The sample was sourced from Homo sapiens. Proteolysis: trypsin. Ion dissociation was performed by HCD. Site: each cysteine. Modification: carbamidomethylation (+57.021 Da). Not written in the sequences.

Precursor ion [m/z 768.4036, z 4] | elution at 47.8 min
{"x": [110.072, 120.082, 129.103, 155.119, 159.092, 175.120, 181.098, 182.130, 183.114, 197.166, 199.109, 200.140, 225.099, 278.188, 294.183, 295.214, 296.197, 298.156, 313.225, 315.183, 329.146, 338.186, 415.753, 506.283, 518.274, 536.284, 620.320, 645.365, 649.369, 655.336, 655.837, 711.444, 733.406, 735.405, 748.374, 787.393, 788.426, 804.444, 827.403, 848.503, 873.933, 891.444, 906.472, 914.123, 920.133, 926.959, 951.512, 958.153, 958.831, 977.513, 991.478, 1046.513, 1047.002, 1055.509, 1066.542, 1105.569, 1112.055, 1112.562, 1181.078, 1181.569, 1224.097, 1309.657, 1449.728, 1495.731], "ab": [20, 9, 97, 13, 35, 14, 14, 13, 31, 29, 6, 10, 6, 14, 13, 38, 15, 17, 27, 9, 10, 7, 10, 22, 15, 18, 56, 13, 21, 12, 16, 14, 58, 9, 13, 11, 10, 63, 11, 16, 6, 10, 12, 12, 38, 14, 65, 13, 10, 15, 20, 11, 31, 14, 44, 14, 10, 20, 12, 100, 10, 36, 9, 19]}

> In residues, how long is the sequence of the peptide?
A total of 27 residues.

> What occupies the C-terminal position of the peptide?
R, arginine.

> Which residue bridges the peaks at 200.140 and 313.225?
Spacing 113.085 -> leucine or isoleucine (L/I), residue mass 113.084.

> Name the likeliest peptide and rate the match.
KALPTLSHIQEAQSAWKDDFALNSMLR - 0.99

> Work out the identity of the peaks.
110.07 immonium H
120.08 immonium F
159.09 immonium W
175.12 y1
181.10 int PT-H2O
182.13 b2-H2O
183.11 b2-NH3
199.11 int PT
200.14 b2
225.10 int SH
295.21 b3-H2O
296.20 b3-NH3
313.23 b3
315.18 int WK
329.15 int QEA
338.19 int LSH
415.75 b8-H2O++
506.28 y4
536.28 int PTLSH
620.32 y5
645.37 b12++
649.37 int PTLSHI
655.34 y11++
655.84 y11++ M+1
711.44 b7
733.41 y6
748.37 y12++
787.39 y20+++
788.43 b15++
804.44 y7
827.40 y14++
848.50 b8
891.44 y15++
920.13 y24+++
926.96 y16++
951.51 y8
991.48 y17++
1046.51 y18-H2O++
1047.00 y18-NH3++
1055.51 y18++
1066.54 y9
1112.06 y19++
1112.56 y19++ M+1
1181.57 y10
1224.10 y21++
1309.66 y11
1495.73 y12

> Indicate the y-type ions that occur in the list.
y1, y4, y5, y6, y7, y8, y9, y10, y11, y12, y14, y15, y16, y17, y18, y19, y20, y21 and y24.

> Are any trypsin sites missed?
2 in total, after K1 and K17.

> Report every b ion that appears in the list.
b2, b3, b7, b8, b12 and b15.